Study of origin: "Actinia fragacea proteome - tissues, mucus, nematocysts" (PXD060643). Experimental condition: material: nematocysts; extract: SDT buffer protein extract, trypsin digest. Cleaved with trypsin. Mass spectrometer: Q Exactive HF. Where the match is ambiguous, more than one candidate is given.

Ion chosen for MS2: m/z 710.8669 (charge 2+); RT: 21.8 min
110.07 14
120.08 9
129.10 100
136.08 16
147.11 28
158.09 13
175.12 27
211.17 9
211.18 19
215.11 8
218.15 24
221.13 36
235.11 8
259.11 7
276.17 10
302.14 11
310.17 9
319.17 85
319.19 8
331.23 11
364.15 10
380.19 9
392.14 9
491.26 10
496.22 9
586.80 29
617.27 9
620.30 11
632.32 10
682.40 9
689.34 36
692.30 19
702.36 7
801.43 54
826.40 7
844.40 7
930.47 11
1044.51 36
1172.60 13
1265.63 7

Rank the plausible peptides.
TFKNEPNC[Carbamidomethyl]VIAK
Probability: 99%

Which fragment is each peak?
  147.11 y1
  218.15 y2
  331.23 y3
  801.43 y7
  930.47 y8
  1044.51 y9
  1172.60 y10
  586.80 y10²⁺
  491.26 b4
  620.30 b5
  496.22 b8²⁺
  129.10 y1-H2O
  221.13 a2
  120.08 Imm-F

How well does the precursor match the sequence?
By calculation the m/z is 710.8663, which means an error of +0.9 ppm.